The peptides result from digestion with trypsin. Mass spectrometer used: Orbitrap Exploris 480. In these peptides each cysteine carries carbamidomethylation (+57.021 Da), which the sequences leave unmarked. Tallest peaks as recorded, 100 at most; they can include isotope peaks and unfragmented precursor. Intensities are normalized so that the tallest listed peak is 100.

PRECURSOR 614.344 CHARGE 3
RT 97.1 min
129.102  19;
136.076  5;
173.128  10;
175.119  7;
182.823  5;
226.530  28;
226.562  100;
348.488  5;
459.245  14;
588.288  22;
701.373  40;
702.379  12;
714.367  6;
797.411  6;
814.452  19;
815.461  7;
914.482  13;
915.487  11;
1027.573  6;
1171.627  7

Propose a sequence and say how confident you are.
{"TVKEVIEDIIIEFHR": 0.99}

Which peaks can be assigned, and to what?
{"701.373": "y5", "588.288": "y4", "814.452": "y6", "459.245": "y3", "914.482": "b8", "702.379": "y5 13C", "915.487": "b8 13C", "173.128": "a2", "175.119": "y1", "815.461": "y6 13C", "1027.573": "b9"}

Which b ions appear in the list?
b8 and b9.